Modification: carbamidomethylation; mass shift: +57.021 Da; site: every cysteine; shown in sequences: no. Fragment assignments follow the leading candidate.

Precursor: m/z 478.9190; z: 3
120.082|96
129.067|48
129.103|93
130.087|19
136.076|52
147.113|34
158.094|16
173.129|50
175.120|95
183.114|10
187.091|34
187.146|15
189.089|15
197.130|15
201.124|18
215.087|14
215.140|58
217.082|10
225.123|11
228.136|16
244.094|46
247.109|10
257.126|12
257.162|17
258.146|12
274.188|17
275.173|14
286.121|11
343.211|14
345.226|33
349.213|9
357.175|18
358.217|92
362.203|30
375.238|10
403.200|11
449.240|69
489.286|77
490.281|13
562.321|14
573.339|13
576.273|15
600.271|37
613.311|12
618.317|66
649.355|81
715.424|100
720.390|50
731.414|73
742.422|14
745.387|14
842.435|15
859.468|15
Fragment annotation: 129.067: b2; 136.076: imm. Y; 158.094: y1-NH3; 175.120: y1; 257.126: b3; 257.162: y2-NH3; 274.188: y2; 358.217: y3-NH3; 375.238: y3; 489.286: y4; 576.273: b6; 618.317: y5; 731.414: y6; 842.435: y7-NH3; 859.468: y7
Candidate: GAQYGVQLENTVR (0.99)
Mods: none; Theoretical neutral mass: 1433.7263 Da; Precursor mass error: +6.2 ppm; Intensity explained: 35%; Cleavages seen: 9 of 12; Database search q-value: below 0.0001; Measured neutral mass: 1433.735 Da; Order not fixed by the main ion series: G1-A2, Y4-V6

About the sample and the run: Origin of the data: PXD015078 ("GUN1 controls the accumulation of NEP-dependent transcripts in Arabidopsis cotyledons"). The origin of the sample is Arabidopsis thaliana. The sample: strain: Col-0; genotype: wild type; material: seedlings (cotyledons); treatment: lincomycin; time: 6 days after sowing; extract: soluble protein fraction. For digestion, trypsin was used. MS/MS acquired on Q Exactive.